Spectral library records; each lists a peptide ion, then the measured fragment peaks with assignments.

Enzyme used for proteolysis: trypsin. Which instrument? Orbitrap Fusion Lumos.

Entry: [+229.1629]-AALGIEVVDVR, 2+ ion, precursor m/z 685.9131
#1 102.055 (I=1.4) E immonium
#2 110.071 (I=2.3)
#3 115.107 (I=1.3)
#4 116.070 (I=1.7)
#5 120.426 (I=1.4)
#6 131.334 (I=1.3)
#7 135.812 (I=1.3)
#8 136.670 (I=1.5)
#9 140.475 (I=1.3)
#10 140.833 (I=1.4)
#11 142.097 (I=3.1)
#12 148.002 (I=1.6)
#13 148.020 (I=7.1)
#14 149.654 (I=1.3)
#15 158.092 (I=3.9) y1-NH3
#16 170.029 (I=1.5)
#17 175.118 (I=19.7) y1
#18 187.107 (I=1.7)
#19 188.160 (I=1.5)
#20 206.565 (I=1.5)
#21 219.956 (I=1.4)
#22 229.118 (I=1.5) int(EV)
#23 230.170 (I=24.5) tag ion
#24 239.149 (I=2.0)
#25 257.160 (I=6.4) y2-NH3
#26 271.472 (I=1.6)
#27 273.212 (I=8.4) a1
#28 274.187 (I=100.0) y2
#29 300.156 (I=1.7) int(GIE)
#30 301.207 (I=15.4) b1
#31 306.248 (I=1.6)
#32 310.623 (I=2.0)
#33 311.782 (I=1.6)
#34 322.176 (I=1.9)
#35 328.220 (I=2.5)
#36 344.249 (I=6.1) a2
#37 366.857 (I=1.6)
#38 372.244 (I=21.3) b2
#39 389.213 (I=3.0) y3
#40 392.741 (I=2.1)
#41 426.027 (I=1.7)
#42 457.331 (I=3.6) a3
#43 473.965 (I=1.8)
#44 485.328 (I=13.8) b3
#45 494.289 (I=2.1)
#46 542.349 (I=20.8) b4
#47 587.349 (I=3.3) y5
#48 627.438 (I=3.3) a5
#49 655.433 (I=15.8) b5
#50 716.393 (I=3.3) y6
#51 756.481 (I=4.1) a6
#52 784.476 (I=34.9) b6
#53 883.544 (I=11.5) b7
#54 886.499 (I=7.5) y8
#55 900.951 (I=1.8)
#56 925.508 (I=1.8)
#57 939.389 (I=1.8)
#58 982.610 (I=5.1) b8
#59 999.584 (I=4.6) y9
#60 1070.619 (I=7.5) y10
#61 1097.638 (I=37.9) b9
#62 1141.652 (I=5.3)
#63 1212.691 (I=11.1)
#64 1215.699 (I=10.1)
Posterior probability: 99%

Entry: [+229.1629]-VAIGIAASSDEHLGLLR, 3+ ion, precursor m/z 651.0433
#1 110.071 (I=12.5) H immonium
#2 133.086 (I=5.8)
#3 147.112 (I=6.3)
#4 165.090 (I=3.6)
#5 175.118 (I=22.6) y1
#6 178.282 (I=5.6)
#7 230.170 (I=26.3) tag ion
#8 242.150 (I=3.7) int(AIG)
#9 247.197 (I=6.8)
#10 249.098 (I=4.3) int(EH-H2O)
#11 258.144 (I=5.7)
#12 267.108 (I=6.6) int(EH)
#13 271.176 (I=4.0) y2-NH3
#14 276.154 (I=3.9)
#15 284.196 (I=4.0) int(IGI)
#16 288.203 (I=9.9) y2
#17 301.243 (I=3.9) a1
#18 315.258 (I=3.6)
#19 329.238 (I=16.8) b1
#20 343.253 (I=6.2)
#21 354.729 (I=12.7) y6^2+
#22 372.280 (I=3.9) a2
#23 376.276 (I=5.5)
#24 378.255 (I=4.5)
#25 380.241 (I=31.6)
#26 400.275 (I=22.3) b2
#27 421.745 (I=3.7)
#28 429.775 (I=22.4)
#29 436.103 (I=4.1)
#30 458.308 (I=29.6) y4
#31 465.312 (I=13.1)
#32 513.359 (I=19.6) b3
#33 543.333 (I=9.6)
#34 556.142 (I=4.0)
#35 563.796 (I=3.9) y10^2+
#36 570.380 (I=100.0) b4
#37 589.137 (I=6.7)
#38 627.234 (I=5.4)
#39 642.403 (I=8.3)
#40 655.468 (I=6.1) a5
#41 683.464 (I=44.6) b5
#42 708.451 (I=19.4) y6
#43 743.449 (I=4.0)
#44 754.502 (I=27.8) b6
#45 759.478 (I=7.0)
#46 771.445 (I=23.2)
#47 819.484 (I=4.0) y7-H2O
#48 825.541 (I=5.5) b7
#49 837.494 (I=19.2) y7
#50 842.481 (I=27.6)
#51 858.548 (I=5.0)
#52 912.512 (I=4.5)
#53 913.518 (I=24.1)
#54 952.523 (I=11.6) y8
#55 957.612 (I=47.0)
#56 1026.601 (I=5.1)
#57 1039.551 (I=18.2) y9
#58 1070.697 (I=32.0)
#59 1102.152 (I=3.9)
#60 1114.628 (I=11.1) b10
#61 1126.583 (I=24.3) y10
#62 1197.621 (I=13.0) y11
#63 1243.671 (I=10.2) b11
#64 1268.656 (I=13.5) y12
Posterior probability: 99%